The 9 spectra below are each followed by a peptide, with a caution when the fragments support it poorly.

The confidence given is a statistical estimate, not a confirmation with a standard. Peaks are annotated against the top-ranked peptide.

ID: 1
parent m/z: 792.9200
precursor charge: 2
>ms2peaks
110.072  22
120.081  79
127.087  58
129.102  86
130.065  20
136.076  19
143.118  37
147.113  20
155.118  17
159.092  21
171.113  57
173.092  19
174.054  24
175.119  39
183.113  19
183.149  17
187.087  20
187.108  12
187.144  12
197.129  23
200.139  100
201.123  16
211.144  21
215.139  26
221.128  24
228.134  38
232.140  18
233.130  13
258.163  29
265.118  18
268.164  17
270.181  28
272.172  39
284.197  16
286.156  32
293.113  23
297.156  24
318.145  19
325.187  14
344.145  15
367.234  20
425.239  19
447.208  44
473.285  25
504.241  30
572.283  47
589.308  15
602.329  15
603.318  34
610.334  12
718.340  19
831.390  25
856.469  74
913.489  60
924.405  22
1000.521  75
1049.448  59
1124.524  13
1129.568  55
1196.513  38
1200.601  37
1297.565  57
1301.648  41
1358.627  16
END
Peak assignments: 1000.521 [y9], 856.469 [y7], 913.489 [y8], 171.113 [b2], 1129.568 [y10], 572.283 [y4-NH3], 1301.648 [y12], 272.172 [y2], 175.119 [y1], 143.118 [a2], 1200.601 [y11], 159.092 [imm(W)], 367.234 [b4-H2O], 268.164 [internal PAV], 284.197 [b3], 589.308 [y4], 325.187 [internal GPAV]
Plausible peptides: {"AVITAESGPAVW[Dioxidation]VPR": 0.85}
Mods: dioxidation on W12
Error: -3.3 ppm

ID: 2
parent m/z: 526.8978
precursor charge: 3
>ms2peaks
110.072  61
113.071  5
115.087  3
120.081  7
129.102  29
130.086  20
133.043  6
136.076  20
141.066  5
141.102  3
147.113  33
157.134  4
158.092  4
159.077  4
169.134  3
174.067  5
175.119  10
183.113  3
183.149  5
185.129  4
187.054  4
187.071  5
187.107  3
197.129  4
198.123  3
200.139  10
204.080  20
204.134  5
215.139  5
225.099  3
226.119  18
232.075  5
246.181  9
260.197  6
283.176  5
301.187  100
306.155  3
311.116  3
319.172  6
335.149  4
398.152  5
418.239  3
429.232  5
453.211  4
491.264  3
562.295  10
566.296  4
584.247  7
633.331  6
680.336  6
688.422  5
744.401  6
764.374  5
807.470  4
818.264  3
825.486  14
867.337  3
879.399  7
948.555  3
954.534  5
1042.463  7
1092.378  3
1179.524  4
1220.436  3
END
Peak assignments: 110.072 [imm(H)], 136.076 [imm(Y)], 204.080 [a2], 175.119 [y1], 562.295 [y6], 584.247 [internal PAHYD], 1042.463 [y10], 879.399 [y9], 133.043 [a1], 633.331 [y7], 319.172 [y3], 764.374 [y8], 232.075 [b2], 1179.524 [y11], 158.092 [y1-NH3], 306.155 [internal PAH], 418.239 [y4], 311.116 [b3-H2O]
Plausible peptides: {"C[Carbamidomethyl]APAHYDMAGSVSGR": 0.99}
Mods: carbamidomethylation on C1
Error: +0.0 ppm

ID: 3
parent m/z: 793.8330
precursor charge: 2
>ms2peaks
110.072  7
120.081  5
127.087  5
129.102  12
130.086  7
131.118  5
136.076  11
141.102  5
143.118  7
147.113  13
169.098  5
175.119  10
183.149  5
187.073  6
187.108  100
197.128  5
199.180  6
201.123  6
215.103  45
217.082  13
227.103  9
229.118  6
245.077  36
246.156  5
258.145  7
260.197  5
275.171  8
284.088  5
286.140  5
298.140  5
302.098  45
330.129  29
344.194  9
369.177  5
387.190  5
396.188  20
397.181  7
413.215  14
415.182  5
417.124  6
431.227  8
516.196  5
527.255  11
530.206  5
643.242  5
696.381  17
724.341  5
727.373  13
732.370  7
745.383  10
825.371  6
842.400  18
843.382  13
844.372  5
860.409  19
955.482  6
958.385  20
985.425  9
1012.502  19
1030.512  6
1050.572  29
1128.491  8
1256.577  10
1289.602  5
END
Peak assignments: 187.108 [a2], 215.103 [b2], 302.098 [internal DEG], 330.129 [b3], 958.385 [y8], 860.409 [y8-H3PO4], 147.113 [y1], 129.102 [y1-H2O], 745.383 [y7-H3PO4], 344.194 [y3-H3PO4], 275.171 [y2], 1128.491 [y10], 431.227 [y4-H3PO4], 258.145 [y2-NH3], 130.086 [y1-NH3], 1030.512 [y10-H3PO4], 643.242 [y5], 284.088 [internal DEG-H2O], 415.182 [internal DEGI], 286.140 [internal GID], 516.196 [b5]
Plausible peptides: {"DVDEGIDSLNSS[Phospho]QK": 0.75, "DVDEGIDSLNS[Phospho]SQK": 0.20}
These differ only in where the modification sits.

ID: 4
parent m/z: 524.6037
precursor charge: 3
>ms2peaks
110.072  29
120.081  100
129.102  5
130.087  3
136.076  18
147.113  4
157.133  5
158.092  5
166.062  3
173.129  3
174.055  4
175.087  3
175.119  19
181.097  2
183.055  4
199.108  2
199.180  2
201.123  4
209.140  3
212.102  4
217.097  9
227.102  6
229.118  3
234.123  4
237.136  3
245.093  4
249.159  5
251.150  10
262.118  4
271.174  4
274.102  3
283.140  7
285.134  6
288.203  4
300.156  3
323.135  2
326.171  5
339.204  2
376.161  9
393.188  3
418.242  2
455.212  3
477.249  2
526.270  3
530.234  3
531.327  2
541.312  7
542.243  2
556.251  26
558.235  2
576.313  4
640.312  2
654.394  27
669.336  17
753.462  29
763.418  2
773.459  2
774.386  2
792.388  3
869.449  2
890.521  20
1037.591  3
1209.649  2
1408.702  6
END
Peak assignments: 120.081 [imm(F)], 753.462 [y7], 110.072 [imm(H)], 654.394 [y6], 556.251 [b10-NH3++], 890.521 [y8], 175.119 [y1], 541.312 [y5], 285.134 [internal FH], 158.092 [y1-NH3], 262.118 [b2], 245.093 [b2-NH3], 234.123 [a2], 288.203 [y2], 271.174 [y2-NH3], 1037.591 [y9], 274.102 [internal TGD], 209.140 [internal HV-CO], 237.136 [internal HV], 1209.649 [y11]
Plausible peptides: {"FNTGDFHVIN[Ammonia-loss]GVLR": 0.70}

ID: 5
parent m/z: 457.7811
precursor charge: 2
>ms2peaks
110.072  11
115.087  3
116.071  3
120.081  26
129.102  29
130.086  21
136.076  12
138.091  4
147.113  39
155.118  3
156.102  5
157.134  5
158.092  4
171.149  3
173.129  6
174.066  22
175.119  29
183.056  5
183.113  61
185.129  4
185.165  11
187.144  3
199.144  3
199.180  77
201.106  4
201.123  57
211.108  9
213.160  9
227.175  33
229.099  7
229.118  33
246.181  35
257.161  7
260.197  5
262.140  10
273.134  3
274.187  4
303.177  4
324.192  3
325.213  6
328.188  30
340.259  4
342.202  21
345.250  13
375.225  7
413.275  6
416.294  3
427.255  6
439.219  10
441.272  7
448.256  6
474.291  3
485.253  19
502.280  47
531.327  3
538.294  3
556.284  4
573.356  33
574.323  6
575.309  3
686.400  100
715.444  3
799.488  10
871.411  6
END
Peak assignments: 201.123 [a2], 147.113 [y1], 246.181 [y2], 229.118 [b2], 573.356 [y5], 328.188 [internal VID], 129.102 [y1-H2O], 130.086 [y1-NH3], 342.202 [b3], 345.250 [y3], 439.219 [b4-H2O], 211.108 [b2-H2O], 441.272 [internal VIDL], 427.255 [internal DLVV], 324.192 [b3-H2O]
Plausible peptides: {"EVIDLVVK": 0.98}
Mods: none
Error: -0.9 ppm

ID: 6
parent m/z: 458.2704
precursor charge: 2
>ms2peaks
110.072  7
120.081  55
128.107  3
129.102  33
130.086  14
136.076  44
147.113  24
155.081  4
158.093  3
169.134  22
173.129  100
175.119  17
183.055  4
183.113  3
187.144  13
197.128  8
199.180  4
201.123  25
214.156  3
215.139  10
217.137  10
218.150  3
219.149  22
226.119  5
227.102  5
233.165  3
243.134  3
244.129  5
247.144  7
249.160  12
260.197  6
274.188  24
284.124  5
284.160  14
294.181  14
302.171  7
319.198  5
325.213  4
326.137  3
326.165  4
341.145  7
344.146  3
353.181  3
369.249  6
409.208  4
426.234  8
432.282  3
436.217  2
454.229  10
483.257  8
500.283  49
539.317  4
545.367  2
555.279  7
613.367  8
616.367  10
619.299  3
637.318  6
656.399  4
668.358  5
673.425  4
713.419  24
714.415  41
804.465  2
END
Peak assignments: 173.129 [a2], 500.283 [y4], 714.415 [y6], 201.123 [b2], 274.188 [y2], 175.119 [y1], 284.160 [b3-H2O], 483.257 [y4-NH3], 613.367 [y5], 302.171 [b3], 158.093 [y1-NH3], 183.113 [b2-H2O]
Plausible peptides: {"SLTLPEVR isolated at M+1": 0.98}
Mods: none

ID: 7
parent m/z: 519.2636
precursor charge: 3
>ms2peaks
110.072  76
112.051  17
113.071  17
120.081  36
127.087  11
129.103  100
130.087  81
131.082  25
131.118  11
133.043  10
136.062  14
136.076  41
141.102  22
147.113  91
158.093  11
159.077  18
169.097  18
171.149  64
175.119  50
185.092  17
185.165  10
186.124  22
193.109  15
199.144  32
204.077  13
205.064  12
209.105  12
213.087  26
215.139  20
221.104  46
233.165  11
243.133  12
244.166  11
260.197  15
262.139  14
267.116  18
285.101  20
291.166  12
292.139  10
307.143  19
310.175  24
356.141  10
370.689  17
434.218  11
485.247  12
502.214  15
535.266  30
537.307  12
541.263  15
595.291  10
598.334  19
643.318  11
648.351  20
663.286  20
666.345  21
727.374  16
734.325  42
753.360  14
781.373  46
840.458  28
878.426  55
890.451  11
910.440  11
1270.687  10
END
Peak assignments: 129.103 [y1-H2O], 147.113 [y1], 130.087 [y1-NH3], 110.072 [imm(H)], 221.104 [b2-CH4SO], 285.101 [b2], 260.197 [y2], 292.139 [b3-CH4SO], 1270.687 [y11], 356.141 [b3]
Plausible peptides: {"M[Oxidation]HAMLDRPPETLK isolated at M+1": 0.40}

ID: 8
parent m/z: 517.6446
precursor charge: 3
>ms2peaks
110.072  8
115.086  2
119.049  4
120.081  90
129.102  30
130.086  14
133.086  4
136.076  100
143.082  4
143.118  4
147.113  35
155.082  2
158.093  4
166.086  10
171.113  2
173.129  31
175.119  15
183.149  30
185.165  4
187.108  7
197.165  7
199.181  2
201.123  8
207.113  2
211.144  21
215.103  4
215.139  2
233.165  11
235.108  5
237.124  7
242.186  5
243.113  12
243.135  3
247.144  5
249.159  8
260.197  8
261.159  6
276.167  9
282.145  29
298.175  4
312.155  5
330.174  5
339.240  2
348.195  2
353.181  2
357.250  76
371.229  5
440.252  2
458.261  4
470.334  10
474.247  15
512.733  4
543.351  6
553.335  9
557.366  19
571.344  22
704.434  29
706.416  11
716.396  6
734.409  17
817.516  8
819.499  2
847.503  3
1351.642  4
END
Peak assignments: 136.076 [imm(Y)], 120.081 [imm(F)], 357.250 [y3], 147.113 [y1], 173.129 [internal SI-CO], 183.149 [internal LP-CO], 129.102 [y1-H2O], 704.434 [y6], 571.344 [b5], 211.144 [internal LP], 557.366 [y5], 734.409 [b6], 130.086 [y1-NH3], 706.416 [a6], 233.165 [internal LF-CO], 470.334 [y4], 553.335 [b5-H2O], 817.516 [y7], 260.197 [y2], 201.123 [internal SI], 543.351 [a5], 716.396 [b6-H2O], 261.159 [internal LF], 242.186 [b2], 371.229 [b3], 235.108 [internal FS], 458.261 [b4], 298.175 [internal SLP], 243.135 [internal LE], 348.195 [internal LFS], 207.113 [internal FS-CO], 440.252 [b4-H2O], 215.139 [internal LE-CO], 339.240 [y3-H2O]
Plausible peptides: {"KLESIYLFSLPIK": 0.99}
Mods: none
Error: +0.0 ppm
From protein: Small ribosomal subunit protein uS5 (LOC118263612, Q8I865)
Organism: Spodoptera frugiperda

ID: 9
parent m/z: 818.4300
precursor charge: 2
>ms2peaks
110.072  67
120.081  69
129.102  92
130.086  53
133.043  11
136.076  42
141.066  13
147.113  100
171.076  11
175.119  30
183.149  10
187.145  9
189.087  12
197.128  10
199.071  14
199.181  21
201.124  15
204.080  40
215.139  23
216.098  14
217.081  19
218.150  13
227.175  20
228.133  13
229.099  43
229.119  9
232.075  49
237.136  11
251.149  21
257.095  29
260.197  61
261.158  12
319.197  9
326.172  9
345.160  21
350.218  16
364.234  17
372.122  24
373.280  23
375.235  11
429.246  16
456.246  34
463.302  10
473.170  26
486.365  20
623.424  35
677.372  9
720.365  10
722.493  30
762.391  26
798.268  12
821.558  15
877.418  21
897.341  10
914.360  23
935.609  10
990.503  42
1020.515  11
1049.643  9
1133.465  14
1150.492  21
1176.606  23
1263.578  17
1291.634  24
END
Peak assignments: 147.113 [y1], 129.102 [y1-H2O], 110.072 [imm(H)], 260.197 [y2], 130.086 [y1-NH3], 229.099 [a2], 623.424 [y5], 722.493 [y6], 257.095 [b2], 473.170 [b4], 372.122 [b3], 373.280 [y3], 914.360 [b8], 1150.492 [b10], 251.149 [internal HL], 199.181 [internal LI-CO], 486.365 [y4], 227.175 [internal LI], 217.081 [internal DT], 364.234 [internal HLI], 1263.578 [b11], 350.218 [internal VHL], 821.558 [y7], 201.124 [internal LD-CO], 199.071 [internal DT-H2O], 1133.465 [b10-NH3], 216.098 [internal TN], 798.268 [b7-NH3], 189.087 [internal DT-CO], 237.136 [internal VH], 897.341 [b8-NH3], 935.609 [y8], 463.302 [internal VHLI], 1049.643 [y9], 229.119 [internal LD]
Plausible peptides: {"C[Pyro-carbamidomethyl]LDTNNNVVHLIIK": 0.75}

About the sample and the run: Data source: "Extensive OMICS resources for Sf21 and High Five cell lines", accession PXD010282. The study's record names Spodoptera frugiperda and Trichoplusia ni. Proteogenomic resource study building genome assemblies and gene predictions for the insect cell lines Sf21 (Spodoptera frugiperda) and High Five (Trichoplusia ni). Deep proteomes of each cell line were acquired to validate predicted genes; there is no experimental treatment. Peptides were generated by digestion with trypsin. Fragment peaks have been charge-reduced to 1+ wherever their charge could be determined.